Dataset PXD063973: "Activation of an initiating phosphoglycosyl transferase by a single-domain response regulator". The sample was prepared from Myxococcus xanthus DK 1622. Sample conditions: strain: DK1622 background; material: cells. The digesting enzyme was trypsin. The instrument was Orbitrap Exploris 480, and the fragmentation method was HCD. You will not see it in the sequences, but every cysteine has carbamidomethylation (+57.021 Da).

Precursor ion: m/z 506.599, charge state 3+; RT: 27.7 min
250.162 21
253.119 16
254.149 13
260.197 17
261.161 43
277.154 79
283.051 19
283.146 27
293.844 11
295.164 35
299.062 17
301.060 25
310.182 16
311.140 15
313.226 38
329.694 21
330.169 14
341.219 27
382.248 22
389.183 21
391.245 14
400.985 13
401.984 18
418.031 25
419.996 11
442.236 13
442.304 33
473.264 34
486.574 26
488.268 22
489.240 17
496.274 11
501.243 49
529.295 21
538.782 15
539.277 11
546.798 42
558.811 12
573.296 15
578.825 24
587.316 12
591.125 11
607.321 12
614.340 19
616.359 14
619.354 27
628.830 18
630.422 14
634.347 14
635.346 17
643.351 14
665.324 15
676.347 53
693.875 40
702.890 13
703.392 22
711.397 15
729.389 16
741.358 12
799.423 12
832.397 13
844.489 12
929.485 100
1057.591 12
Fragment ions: y2+ (295.164) | y3+ (442.236) | y5+ (676.347) | y8+ (929.485) | y9+ (1057.591) | y9++ (529.295) | y10++ (578.825) | y11++ (643.351) | y12++ (693.875) | b10++ (538.782) | y2-H2O+ (277.154) | y11-H2O++ (634.347) | PGV internal (254.149) | VKPG internal (382.248)
Putative peptide: MTEVKPGVPHFYL
Confidence: very strong
Modifications: none
Elemental formula: C72H108N16O18S
Calculated mass: 1516.7748 Da
Cleavages seen: 8 of 12
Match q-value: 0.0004
Specificity: one end was not made by the enzyme